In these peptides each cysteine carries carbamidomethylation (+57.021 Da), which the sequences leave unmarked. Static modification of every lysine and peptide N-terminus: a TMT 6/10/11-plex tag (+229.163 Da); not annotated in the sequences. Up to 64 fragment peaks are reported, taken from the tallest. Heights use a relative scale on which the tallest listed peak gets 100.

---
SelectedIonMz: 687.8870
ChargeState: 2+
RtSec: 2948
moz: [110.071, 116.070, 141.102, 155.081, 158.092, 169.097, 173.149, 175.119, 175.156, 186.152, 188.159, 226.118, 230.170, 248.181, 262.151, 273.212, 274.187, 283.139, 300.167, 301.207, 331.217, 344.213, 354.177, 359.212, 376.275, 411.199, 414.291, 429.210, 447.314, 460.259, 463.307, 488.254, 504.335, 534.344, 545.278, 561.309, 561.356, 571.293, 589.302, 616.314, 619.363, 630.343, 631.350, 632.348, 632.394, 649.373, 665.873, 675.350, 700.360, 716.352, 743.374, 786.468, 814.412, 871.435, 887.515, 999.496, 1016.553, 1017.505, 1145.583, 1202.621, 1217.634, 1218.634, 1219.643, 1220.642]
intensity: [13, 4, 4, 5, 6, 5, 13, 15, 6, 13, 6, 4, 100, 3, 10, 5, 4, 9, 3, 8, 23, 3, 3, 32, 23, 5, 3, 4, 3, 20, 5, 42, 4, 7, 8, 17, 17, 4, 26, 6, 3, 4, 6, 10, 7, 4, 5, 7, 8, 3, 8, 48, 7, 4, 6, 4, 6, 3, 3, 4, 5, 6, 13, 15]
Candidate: EETPGAGQK, 99%
PTMs: only the fixed ones
Elemental formula: C53[13C]8H101N13[15N]2O20
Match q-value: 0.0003
Protein match: Equilibrative nucleobase transporter 1 (SLC43A3, Q8NBI5)
Location: 256-264
Taxon: Homo sapiens
Neutral mass: 1373.759 Da
Order not fixed by the main ion series: P4-G5
Peaks accounted for: int. PG = 155.081 | int. PGA = 226.118 | whole tag = 230.170 | int. PGAG = 283.139 | a1 = 331.217 | b1 = 359.212 | y1 = 376.275 | int. PGAGQ = 411.199 | a2 = 460.259 | b2 = 488.254 | y2 = 504.335 | a3 = 561.309 | y3 = 561.356 | b3-H2O = 571.293 | b3 = 589.302 | y4 = 632.394 | b5 = 743.374 | y6 = 786.468 | b6 = 814.412 | b7 = 871.435 | y7 = 887.515 | b8 = 999.496 | y8 = 1016.553

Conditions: The biological source of the sample is Homo sapiens. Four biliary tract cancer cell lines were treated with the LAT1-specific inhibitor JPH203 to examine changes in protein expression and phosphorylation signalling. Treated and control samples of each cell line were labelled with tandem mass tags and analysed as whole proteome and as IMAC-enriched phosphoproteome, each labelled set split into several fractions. The sample: strain: HuCCT1; material: biliary tract cancer cells; extract: whole proteome. Digestion of the proteins employed trypsin. MS/MS acquired on Q Exactive.